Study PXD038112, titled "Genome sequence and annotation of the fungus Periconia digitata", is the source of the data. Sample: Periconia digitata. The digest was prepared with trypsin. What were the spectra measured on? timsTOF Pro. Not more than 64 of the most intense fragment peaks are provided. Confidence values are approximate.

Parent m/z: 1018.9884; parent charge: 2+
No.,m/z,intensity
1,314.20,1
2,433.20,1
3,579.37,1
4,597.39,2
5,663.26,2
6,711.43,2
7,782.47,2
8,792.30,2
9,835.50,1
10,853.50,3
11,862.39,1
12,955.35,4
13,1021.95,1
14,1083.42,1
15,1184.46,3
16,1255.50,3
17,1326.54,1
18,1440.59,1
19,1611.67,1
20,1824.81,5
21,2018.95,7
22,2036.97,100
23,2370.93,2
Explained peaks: b3 at 314.20 | y3 at 433.20 | b6-H2O at 579.37 | b6 at 597.39 | y5 at 663.26 | b7 at 711.43 | b8 at 782.47 | y6 at 792.30 | b9-H2O at 835.50 | b9 at 853.50 | y15++ at 862.39 | y7 at 955.35 | y8 at 1083.42 | y9 at 1184.46 | y10 at 1255.50 | y11 at 1326.54 | y12 at 1440.59 | y16 at 1824.81 | parent at 2036.97
Putative peptide: LVTIGLNAATQYEDDEER (confidence 99%)
Molecular formula: C86H137N23O34; Theoretical neutral mass: 2035.9698 Da; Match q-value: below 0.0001; Species: Periconia digitata; Precursor neutral mass: 2035.962 Da; Order not fixed by the main ion series: L1-V2, I4-L6, E16-R18